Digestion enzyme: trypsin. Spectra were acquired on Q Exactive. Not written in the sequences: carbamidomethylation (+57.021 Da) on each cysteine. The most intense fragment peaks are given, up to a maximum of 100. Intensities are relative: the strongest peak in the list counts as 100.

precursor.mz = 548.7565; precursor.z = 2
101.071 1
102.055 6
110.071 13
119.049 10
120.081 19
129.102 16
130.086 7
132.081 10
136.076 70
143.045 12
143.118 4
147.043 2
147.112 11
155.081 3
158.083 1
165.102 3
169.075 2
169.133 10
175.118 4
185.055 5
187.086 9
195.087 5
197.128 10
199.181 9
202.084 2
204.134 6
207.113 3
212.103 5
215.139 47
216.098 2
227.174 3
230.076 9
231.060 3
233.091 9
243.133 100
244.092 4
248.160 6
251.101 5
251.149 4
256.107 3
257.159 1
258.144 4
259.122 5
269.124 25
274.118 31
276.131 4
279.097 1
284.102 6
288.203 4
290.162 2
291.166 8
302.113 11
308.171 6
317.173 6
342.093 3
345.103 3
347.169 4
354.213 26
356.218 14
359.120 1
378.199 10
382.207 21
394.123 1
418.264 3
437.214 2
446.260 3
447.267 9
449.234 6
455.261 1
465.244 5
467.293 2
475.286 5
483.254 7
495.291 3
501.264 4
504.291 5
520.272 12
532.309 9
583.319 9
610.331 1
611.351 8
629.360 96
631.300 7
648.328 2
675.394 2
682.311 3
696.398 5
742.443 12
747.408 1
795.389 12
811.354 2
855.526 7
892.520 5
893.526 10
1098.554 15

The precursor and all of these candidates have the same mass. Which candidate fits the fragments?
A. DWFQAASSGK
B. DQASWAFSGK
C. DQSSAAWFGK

A

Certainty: 99%
Marked peaks: 274.118 a(2), 120.081 F immonium, 129.102 y(1)-18, 795.389 y(8), 520.272 y(6), 147.112 y(1), 302.113 b(2), 378.199 y(4), 291.166 y(3), 130.086 y(1)-17, 631.300 y(7)-17, 204.134 y(2), 449.234 y(5), 284.102 b(2)-18, 648.328 y(7), 101.071 Q immonium
Probably co-isolated: IEILPGGGITK (2+), giving 243.133 b(2), 248.160 y(2), 356.218 b(3), 418.264 y(4), 475.286 y(5), 532.309 y(6), 629.360 y(7), 742.443 y(8), 855.526 y(9)